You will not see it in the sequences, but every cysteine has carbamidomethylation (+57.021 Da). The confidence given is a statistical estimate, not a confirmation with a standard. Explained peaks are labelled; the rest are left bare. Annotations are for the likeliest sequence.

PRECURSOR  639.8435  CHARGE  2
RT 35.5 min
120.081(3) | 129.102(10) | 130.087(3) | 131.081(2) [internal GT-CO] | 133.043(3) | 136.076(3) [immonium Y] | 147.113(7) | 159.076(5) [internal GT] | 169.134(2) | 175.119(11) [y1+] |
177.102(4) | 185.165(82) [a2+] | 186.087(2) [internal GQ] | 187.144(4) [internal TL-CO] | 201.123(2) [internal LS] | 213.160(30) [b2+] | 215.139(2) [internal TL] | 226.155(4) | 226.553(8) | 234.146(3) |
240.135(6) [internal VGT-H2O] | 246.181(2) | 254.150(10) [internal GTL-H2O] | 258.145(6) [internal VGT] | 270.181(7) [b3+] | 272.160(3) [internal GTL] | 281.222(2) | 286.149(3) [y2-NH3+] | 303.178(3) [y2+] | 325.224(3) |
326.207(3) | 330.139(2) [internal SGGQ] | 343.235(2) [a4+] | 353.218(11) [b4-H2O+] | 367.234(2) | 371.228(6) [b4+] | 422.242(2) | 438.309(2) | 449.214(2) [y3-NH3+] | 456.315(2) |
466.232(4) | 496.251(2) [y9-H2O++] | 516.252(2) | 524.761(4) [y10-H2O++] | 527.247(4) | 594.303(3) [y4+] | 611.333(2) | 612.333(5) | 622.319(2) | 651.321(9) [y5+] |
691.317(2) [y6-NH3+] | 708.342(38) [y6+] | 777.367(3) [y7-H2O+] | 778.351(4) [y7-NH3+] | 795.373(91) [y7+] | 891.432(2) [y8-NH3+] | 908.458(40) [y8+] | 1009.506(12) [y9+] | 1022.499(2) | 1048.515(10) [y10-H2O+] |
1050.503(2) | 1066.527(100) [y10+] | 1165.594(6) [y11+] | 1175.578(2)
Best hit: LVGTLSGGQYQR
Assignment confidence: firm, 99%
Error: -0.3 ppm
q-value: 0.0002
Residues the ladder does not order: Q9-Y10

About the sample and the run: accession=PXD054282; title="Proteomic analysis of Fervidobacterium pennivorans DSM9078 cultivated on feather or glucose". The sample was taken from Fervidobacterium pennivorans DSM 9078. The sample: strain: DSM 9078; genome: CP003260. The protein sample was treated with trypsin for digestion. Tandem mass spectra were obtained on Orbitrap Exploris 480.